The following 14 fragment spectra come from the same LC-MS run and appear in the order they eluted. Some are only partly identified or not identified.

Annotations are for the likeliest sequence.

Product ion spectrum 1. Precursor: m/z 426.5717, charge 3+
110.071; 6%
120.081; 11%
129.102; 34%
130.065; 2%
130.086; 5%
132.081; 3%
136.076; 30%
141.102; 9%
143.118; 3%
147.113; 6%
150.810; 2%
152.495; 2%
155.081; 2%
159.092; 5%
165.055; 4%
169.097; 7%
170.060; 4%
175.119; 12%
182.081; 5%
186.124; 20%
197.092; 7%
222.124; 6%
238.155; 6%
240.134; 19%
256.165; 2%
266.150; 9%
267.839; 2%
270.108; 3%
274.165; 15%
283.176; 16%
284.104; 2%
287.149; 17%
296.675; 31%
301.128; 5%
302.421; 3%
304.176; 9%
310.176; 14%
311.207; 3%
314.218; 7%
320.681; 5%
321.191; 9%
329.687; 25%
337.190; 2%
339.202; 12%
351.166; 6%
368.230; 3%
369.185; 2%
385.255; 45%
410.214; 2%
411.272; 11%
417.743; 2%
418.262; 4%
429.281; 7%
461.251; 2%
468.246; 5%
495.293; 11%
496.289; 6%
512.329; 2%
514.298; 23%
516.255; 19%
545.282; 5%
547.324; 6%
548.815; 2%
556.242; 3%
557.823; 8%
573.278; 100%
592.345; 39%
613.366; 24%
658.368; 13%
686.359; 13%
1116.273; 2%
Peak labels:
- immonium F, 120.081
- immonium Y, 136.076
- y1+, 182.081
- internal-PDG, 270.108
- b2-NH3+, 287.149
- y4++, 296.675
- b2+, 304.176
- y2+, 310.176
- internal-RPD, 369.185
- internal-PK[Carbamidomethyl]K, 411.272
- y3+, 495.293
- b4+, 516.255
- a5+, 545.282
- b9++, 548.815
- b5+, 573.278
- y4+, 592.345
- a6+, 658.368
- b6+, 686.359
Proposed peptide: FRPDGLPK[Carbamidomethyl]KY
Posterior probability: 75%

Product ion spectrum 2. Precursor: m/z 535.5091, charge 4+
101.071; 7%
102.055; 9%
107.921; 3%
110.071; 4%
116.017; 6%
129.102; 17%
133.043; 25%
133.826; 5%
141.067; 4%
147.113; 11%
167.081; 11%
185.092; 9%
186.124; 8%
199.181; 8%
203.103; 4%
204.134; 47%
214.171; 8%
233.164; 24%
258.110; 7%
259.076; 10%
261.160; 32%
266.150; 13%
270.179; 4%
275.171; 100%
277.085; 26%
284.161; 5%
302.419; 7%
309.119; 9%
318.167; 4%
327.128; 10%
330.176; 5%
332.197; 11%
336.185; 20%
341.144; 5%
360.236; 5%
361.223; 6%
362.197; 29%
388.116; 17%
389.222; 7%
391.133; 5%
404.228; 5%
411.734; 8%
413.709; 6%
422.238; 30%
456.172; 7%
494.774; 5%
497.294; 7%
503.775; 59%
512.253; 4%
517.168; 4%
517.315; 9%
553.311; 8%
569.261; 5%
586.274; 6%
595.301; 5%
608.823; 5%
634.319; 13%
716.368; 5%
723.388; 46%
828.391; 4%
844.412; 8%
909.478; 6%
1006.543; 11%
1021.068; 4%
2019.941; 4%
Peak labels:
- immonium Q, 101.071
- a1+, 102.055
- immonium H, 110.071
- y1-H2O+, 129.102
- immonium C(cam), 133.043
- y1+, 147.113
- internal-VPS-H2O, 266.150
- internal-VPS, 284.161
- b3-H2O+, 327.128
- y9+++, 336.185
- y3+, 360.236
- y6++, 362.197
- y7++, 411.734
- b4-H2O+, 456.172
- y9-H2O++, 494.774
- y4+, 497.294
- y9++, 503.775
- y10++, 553.311
- b5-H2O+, 569.261
- y11-H2O++, 608.823
- y6+, 723.388
- y9+, 1006.543
Proposed peptide: ESQELC[Carbamidomethyl]GTEVPSVPEHGRK
Posterior probability: 90%
Bonds covered: 7 of 18
Termini: one end was not made by the enzyme

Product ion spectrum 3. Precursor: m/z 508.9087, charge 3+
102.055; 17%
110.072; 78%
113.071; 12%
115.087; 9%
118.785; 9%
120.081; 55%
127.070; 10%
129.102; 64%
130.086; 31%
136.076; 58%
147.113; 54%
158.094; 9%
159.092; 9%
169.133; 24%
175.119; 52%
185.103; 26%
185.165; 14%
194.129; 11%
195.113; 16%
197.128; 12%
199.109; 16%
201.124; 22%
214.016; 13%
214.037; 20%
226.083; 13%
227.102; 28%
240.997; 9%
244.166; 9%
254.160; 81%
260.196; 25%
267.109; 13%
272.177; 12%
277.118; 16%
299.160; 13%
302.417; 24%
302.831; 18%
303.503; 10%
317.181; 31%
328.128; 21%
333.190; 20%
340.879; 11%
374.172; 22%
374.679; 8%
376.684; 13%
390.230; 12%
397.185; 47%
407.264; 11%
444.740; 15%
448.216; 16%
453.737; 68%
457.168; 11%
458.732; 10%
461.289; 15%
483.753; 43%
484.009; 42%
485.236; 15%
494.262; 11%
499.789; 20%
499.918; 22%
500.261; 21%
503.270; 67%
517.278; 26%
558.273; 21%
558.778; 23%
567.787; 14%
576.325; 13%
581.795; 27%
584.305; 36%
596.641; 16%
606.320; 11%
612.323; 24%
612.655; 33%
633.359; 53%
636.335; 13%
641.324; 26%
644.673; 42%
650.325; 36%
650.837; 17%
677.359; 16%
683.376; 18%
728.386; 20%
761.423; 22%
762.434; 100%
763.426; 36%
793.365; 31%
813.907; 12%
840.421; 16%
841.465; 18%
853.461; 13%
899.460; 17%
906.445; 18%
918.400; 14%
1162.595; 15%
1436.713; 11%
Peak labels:
- a1+, 102.055
- immonium F, 120.081
- y1-NH3+, 158.094
- y1+, 175.119
- b2-H2O+, 226.083
- y3+, 333.190
- y6++, 397.185
- y4+, 448.216
- y8-H2O++, 494.262
- y8++, 503.270
- y9-H2O++, 558.778
- y9++, 567.787
- y10++, 641.324
- y6+, 793.365
- y7+, 906.445
Proposed peptide: ENFEVLC[Carbamidomethyl]K[Carbamidomethyl]DGTR
Posterior probability: 75%

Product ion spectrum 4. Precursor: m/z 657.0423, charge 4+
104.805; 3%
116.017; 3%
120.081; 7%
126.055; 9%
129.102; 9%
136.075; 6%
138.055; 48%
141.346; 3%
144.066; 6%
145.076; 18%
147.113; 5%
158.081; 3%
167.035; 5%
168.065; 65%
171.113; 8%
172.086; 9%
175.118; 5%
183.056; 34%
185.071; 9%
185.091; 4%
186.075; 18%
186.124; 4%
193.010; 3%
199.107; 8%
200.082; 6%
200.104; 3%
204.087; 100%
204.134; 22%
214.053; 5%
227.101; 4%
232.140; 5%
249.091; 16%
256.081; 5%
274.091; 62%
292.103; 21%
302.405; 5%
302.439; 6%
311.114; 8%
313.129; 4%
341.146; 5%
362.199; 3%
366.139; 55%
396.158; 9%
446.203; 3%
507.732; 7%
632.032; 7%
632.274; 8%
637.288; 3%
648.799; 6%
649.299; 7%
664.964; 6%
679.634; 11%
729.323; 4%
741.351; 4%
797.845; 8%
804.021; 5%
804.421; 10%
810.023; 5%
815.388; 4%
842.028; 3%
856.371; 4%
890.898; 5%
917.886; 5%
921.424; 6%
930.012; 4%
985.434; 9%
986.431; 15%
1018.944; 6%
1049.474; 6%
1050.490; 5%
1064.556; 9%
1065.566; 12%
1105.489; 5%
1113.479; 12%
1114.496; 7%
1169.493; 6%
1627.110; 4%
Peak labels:
- immonium F, 120.081
- y1-H2O+, 129.102
- immonium Y, 136.075
- y1+, 147.113
- a2+, 171.113
- y2-H2O+, 186.124
- b2+, 199.107
- y2+, 204.134
- y16+++, 679.634
- y13++, 797.845
- y20+++, 842.028
- y16++, 1018.944
Proposed peptide: TPENFPC[Carbamidomethyl]K[Carbamidomethyl]NLDENYC[Carbamidomethyl]RNPDGK
Posterior probability: 35%

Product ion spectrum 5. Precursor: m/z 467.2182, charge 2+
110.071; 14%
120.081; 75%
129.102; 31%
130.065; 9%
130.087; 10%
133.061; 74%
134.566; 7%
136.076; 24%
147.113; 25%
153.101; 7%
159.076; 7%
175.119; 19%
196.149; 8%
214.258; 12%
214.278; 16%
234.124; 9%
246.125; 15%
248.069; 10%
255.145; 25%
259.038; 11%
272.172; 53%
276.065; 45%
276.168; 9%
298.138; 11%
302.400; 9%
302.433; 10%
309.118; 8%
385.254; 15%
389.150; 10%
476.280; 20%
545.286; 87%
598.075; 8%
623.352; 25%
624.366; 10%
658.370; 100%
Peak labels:
- y1+, 175.119
- a2+, 248.069
- y2-NH3+, 255.145
- y2+, 272.172
- b2+, 276.065
- y3+, 385.254
- b3+, 389.150
- y4+, 545.286
- y5+, 658.370
Proposed peptide: DC[Carbamidomethyl]LC[Carbamidomethyl]IPR
Posterior probability: 99%
Bonds covered: 5 of 6
Termini: one end was not made by the enzyme

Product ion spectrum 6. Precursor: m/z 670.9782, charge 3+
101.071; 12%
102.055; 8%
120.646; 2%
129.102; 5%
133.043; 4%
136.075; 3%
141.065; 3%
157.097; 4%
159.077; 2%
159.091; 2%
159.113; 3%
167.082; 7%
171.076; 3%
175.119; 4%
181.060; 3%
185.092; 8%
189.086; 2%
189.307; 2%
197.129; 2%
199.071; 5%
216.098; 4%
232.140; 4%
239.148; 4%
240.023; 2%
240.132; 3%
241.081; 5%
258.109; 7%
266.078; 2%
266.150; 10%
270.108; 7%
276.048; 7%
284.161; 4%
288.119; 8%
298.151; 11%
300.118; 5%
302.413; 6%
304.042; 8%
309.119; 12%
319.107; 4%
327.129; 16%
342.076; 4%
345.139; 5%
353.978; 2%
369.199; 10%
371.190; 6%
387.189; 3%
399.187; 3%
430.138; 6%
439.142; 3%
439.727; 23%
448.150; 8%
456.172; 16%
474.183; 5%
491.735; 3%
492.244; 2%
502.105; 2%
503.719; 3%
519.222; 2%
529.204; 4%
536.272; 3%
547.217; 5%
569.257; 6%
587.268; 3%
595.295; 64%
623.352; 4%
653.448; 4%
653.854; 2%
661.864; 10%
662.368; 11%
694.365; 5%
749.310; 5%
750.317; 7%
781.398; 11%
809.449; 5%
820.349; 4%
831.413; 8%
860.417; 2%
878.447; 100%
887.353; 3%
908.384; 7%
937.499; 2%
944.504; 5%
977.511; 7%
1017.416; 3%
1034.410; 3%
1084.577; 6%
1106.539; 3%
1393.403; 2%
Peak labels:
- immonium Q, 101.071
- a1+, 102.055
- immonium C(cam), 133.043
- internal-GT-H2O, 141.065
- internal-PS-CO, 157.097
- internal-GT, 159.077
- internal-PS-H2O, 167.082
- y1+, 175.119
- internal-PS, 185.092
- a2+, 189.086
- internal-VP, 197.129
- b2-H2O+, 199.071
- internal-SQ, 216.098
- y2+, 232.140
- internal-QE, 258.109
- internal-VPS-H2O, 266.150
- internal-GTE-H2O, 270.108
- internal-VPS, 284.161
- internal-GTE, 288.119
- y5++, 298.151
- internal-C[Carbamidomethyl]GT, 319.107
- b3-H2O+, 327.129
- b3+, 345.139
- y3+, 369.199
- internal-QEL, 371.190
- internal-GTEV, 387.189
- y8++, 439.727
- internal-C[Carbamidomethyl]GTE, 448.150
- b4-H2O+, 456.172
- b4+, 474.183
- b5-H2O+, 569.257
- b5+, 587.268
- y5+, 595.295
- y6+, 694.365
- y7+, 781.398
- y8+, 878.447
- b8-H2O+, 887.353
- y9+, 977.511
- b9+, 1034.410
Proposed peptide: ESQELC[Carbamidomethyl]GTEVPSVPEHGR
Posterior probability: 99%
Bonds covered: 11 of 17
Termini: one end was not made by the enzyme

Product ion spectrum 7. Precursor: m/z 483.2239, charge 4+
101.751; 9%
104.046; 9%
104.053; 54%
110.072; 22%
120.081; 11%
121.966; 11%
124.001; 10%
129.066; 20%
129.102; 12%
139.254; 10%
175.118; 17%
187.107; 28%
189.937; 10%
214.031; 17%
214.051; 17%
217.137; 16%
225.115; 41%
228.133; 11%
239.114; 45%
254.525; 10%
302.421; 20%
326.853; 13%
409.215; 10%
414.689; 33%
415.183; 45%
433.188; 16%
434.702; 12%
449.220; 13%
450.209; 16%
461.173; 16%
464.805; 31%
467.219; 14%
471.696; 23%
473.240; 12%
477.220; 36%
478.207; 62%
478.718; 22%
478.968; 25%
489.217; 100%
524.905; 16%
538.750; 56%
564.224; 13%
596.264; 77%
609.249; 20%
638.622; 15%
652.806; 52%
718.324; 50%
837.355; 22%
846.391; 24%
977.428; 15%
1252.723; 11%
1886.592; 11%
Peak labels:
- immonium M, 104.053
- immonium H, 110.072
- immonium F, 120.081
- y1+, 175.118
- b2-H2O+, 239.114
- y3+, 409.215
- y6-H2O++, 414.689
- y6-NH3++, 415.183
- b8++, 477.220
- b4-NH3+, 478.207
- precursor-H2O++++, 478.718
- precursor-NH3++++, 478.968
- y7++, 489.217
- y12+++, 524.905
- y8++, 538.750
- y9++, 596.264
- b5-NH3+, 609.249
- y10++, 652.806
- y5+, 718.324
- b7-NH3+, 837.355
- y6+, 846.391
- y7+, 977.428
Proposed peptide: QQTHMLDVMQDH[Carbamidomethyl]FSR
Posterior probability: 65%
Alternatives: QQTHMLDVMQD[Carbamidomethyl]HFSR (10%)
The site of the modification is ambiguous.

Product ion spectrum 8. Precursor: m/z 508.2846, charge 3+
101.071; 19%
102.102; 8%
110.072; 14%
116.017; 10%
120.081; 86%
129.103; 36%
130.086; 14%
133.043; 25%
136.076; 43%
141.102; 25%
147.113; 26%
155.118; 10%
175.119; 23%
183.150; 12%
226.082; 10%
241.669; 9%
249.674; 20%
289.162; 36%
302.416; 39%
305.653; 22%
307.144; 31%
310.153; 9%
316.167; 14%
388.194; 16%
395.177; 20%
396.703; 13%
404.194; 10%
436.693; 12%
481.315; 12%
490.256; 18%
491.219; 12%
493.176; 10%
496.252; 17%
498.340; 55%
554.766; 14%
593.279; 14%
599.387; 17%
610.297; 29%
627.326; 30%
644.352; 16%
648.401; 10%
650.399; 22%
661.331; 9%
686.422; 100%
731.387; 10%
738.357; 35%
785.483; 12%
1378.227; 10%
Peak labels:
- immonium Q, 101.071
- immonium F, 120.081
- immonium Y, 136.076
- y1+, 175.119
- y4++, 249.674
- b4++, 305.653
- b2-NH3+, 316.167
- y4-NH3+, 481.315
- b3+, 496.252
- y4+, 498.340
- y5+, 599.387
- b4+, 610.297
- y6+, 686.422
- b5+, 738.357
- y7+, 785.483
Proposed peptide: K[Carbamidomethyl]FYNQVSTPLLR
Posterior probability: 40%
Alternatives: [Carbamidomethyl]-KFYNQVSTPLLR (15%)
The site of the modification is ambiguous.

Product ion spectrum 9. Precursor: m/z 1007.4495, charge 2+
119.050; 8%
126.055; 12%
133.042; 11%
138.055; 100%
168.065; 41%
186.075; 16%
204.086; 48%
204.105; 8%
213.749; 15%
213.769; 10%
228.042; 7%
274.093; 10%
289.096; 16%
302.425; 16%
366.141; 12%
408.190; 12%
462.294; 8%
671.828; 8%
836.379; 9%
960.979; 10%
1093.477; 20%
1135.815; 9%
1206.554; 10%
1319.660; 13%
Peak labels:
- a1+, 133.042
- b2+, 289.096
- y3+, 408.190
- y7+, 836.379
- y9+, 1093.477
- y10+, 1206.554
- y11+, 1319.660
Proposed peptide: C[Carbamidomethyl]QENYLIQEGEEITC[Carbamidomethyl]K
Posterior probability: 90%
Bonds covered: 6 of 15
Termini: one end was not made by the enzyme

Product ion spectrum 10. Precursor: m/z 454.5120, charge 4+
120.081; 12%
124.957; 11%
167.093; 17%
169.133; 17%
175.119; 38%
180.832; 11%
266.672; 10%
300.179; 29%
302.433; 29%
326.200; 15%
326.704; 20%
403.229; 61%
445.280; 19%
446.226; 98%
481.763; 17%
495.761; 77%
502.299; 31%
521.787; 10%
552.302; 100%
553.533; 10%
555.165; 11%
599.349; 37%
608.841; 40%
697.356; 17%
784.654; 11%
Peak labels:
- y1+, 175.119
- y5++, 300.179
- y3+, 403.229
- b7++, 446.226
- b8++, 495.761
- y4+, 502.299
- b9++, 552.302
- y5+, 599.349
- b10++, 608.841
- b6+, 697.356
Proposed peptide: RPDSLQH[Carbamidomethyl]VLLPVLDR
Posterior probability: 70%

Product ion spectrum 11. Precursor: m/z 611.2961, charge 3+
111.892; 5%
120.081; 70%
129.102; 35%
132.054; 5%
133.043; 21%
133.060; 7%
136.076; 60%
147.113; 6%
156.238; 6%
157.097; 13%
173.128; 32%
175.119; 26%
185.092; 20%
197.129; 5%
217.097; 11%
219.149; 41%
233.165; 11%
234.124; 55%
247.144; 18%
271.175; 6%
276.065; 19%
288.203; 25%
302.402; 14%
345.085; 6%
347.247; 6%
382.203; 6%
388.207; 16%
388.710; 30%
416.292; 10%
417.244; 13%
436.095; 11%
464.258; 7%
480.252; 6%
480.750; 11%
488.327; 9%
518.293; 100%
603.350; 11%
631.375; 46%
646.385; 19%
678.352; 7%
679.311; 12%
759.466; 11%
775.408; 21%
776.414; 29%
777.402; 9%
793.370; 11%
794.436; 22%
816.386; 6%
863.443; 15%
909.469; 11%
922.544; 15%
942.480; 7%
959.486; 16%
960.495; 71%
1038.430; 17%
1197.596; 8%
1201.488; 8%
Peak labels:
- immonium F, 120.081
- immonium C(cam), 133.043
- immonium Y, 136.076
- y1+, 175.119
- y2-NH3+, 271.175
- y2+, 288.203
- a3+, 347.247
- y3+, 417.244
- internal-DC[Carbamidomethyl]C[Carbamidomethyl], 436.095
- b4+, 488.327
- y4+, 518.293
- b5+, 603.350
- y5+, 631.375
- y6-NH3+, 777.402
- y6+, 794.436
- y7+, 909.469
- b8+, 1038.430
- b9+, 1201.488
Proposed peptide: KVFLDC[Carbamidomethyl]C[Carbamidomethyl]N[Deamidated]YITELR
Posterior probability: 99%
Bonds covered: 9 of 13

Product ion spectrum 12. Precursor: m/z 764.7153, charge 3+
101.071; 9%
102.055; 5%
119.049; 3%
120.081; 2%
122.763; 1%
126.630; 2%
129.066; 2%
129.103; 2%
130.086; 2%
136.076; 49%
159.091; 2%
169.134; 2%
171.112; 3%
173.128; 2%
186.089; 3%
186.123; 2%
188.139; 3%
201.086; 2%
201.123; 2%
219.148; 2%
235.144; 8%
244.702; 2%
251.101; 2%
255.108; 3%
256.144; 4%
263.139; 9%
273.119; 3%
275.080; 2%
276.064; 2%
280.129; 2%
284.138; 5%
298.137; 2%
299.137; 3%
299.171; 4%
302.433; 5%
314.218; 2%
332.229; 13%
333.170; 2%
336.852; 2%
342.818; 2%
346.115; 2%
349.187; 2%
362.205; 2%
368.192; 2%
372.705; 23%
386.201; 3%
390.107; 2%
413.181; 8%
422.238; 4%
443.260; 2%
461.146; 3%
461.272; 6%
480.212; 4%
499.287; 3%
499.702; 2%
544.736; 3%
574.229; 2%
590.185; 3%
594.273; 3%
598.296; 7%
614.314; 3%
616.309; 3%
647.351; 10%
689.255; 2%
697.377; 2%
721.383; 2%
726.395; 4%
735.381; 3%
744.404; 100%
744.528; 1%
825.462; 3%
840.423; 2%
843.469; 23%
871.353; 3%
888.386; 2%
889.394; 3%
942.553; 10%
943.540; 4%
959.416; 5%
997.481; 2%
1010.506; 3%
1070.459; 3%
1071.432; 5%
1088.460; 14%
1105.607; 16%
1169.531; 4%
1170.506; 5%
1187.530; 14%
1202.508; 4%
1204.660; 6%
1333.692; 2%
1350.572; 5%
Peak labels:
- immonium Q, 101.071
- immonium E, 102.055
- y1-H2O+, 129.103
- y1-NH3+, 130.086
- immonium Y, 136.076
- immonium W, 159.091
- b2+, 171.112
- internal-SL-CO, 173.128
- internal-GQ, 186.089
- internal-AE, 201.086
- internal-SL, 201.123
- internal-VY-CO, 235.144
- internal-GQS-H2O, 255.108
- internal-PW-CO, 256.144
- internal-VY, 263.139
- internal-GQS, 273.119
- internal-C[Carbamidomethyl]N, 275.080
- internal-DC[Carbamidomethyl], 276.064
- internal-PW, 284.138
- b3+, 299.171
- y2-H2O+, 314.218
- y2+, 332.229
- internal-C[Carbamidomethyl]NA, 346.115
- internal-VYV, 362.205
- b4-H2O+, 368.192
- y5++, 372.705
- b4+, 386.201
- internal-DC[Carbamidomethyl]N, 390.107
- internal-PWE, 413.181
- y6++, 422.238
- y3-H2O+, 443.260
- internal-DC[Carbamidomethyl]NA, 461.146
- y3+, 461.272
- b5+, 499.287
- internal-PWEK[Carbamidomethyl], 598.296
- b6+, 614.314
- y4+, 647.351
- y5-H2O+, 726.395
- y5+, 744.404
- y6-H2O+, 825.462
- y6+, 843.469
- b8-NH3+, 871.353
- b8+, 888.386
- y7+, 942.553
- b9+, 959.416
- y16++, 997.481
- b10-H2O+, 1070.459
- b10-NH3+, 1071.432
- b10+, 1088.460
- y8+, 1105.607
- b11-H2O+, 1169.531
- b11-NH3+, 1170.506
- b11+, 1187.530
- y9+, 1204.660
- y10+, 1333.692
Proposed peptide: LGQSLDC[Carbamidomethyl]NAEVYVVPWEK[Carbamidomethyl]K
Posterior probability: 75%

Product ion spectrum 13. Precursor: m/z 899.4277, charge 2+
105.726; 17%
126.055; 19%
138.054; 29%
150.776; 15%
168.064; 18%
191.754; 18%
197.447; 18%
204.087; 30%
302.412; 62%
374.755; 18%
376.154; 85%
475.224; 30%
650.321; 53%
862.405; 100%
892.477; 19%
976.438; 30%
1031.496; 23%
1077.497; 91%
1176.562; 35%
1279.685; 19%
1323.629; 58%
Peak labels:
- b3+, 376.154
- b4+, 475.224
- y6+, 650.321
- y8+, 862.405
- y9+, 976.438
- y10+, 1077.497
- y11+, 1176.562
- y12+, 1323.629
Proposed peptide: DLM[Oxidation]VFVTNPDGSPAYR
Posterior probability: 90%
Bonds covered: 7 of 15
Termini: one end was not made by the enzyme

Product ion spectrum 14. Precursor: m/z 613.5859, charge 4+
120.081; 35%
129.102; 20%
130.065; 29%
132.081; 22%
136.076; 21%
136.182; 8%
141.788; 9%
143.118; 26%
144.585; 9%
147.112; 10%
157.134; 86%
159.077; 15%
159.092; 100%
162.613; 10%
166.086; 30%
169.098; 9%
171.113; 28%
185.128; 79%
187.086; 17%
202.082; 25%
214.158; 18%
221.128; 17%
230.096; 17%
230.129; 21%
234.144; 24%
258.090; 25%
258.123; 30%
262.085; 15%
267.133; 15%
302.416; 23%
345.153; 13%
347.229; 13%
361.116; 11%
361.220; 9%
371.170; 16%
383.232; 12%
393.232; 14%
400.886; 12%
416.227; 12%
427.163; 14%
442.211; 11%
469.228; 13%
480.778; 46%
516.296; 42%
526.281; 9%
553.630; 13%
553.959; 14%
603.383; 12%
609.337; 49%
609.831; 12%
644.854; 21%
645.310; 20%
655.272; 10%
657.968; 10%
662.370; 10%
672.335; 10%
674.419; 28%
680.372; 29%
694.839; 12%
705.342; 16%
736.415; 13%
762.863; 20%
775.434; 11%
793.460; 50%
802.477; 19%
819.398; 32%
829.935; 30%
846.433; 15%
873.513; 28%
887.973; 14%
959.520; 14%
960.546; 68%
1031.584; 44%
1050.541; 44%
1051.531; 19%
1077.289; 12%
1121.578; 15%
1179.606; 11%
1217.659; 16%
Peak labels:
- y1-H2O+, 129.102
- internal-AV-CO, 143.118
- y1+, 147.112
- a2+, 157.134
- internal-AS, 159.077
- immonium W, 159.092
- internal-AV, 171.113
- b2+, 185.128
- internal-PC[Carbamidomethyl]-CO, 230.096
- internal-AW-CO, 230.129
- y2+, 234.144
- internal-PC[Carbamidomethyl], 258.090
- internal-AW, 258.123
- internal-WAS, 345.153
- y3+, 347.229
- y7-NH3++, 393.232
- internal-PC[Carbamidomethyl]LA, 442.211
- y9++, 480.778
- y10++, 516.296
- y15+++, 553.630
- y5+, 603.383
- y11++, 609.337
- y12++, 644.854
- y6+, 674.419
- b7+, 680.372
- b8+, 793.460
- y7+, 802.477
- y15++, 829.935
- y8+, 873.513
- y9+, 960.546
- y10+, 1031.584
- b10+, 1050.541
- y11+, 1217.659
Proposed peptide: LAVTTHGLPC[Carbamidomethyl]LAWASAQAK[Carbamidomethyl]ALSK
Posterior probability: 75%

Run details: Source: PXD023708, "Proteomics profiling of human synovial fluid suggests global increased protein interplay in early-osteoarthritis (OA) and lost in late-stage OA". Material from Homo sapiens was analysed. Sample conditions: material: synovial fluid; clinical group: knee osteoarthritis. Proteins were cut into peptides with trypsin. Spectra were acquired by HCD fragmentation; the instrument was Q Exactive HF-X.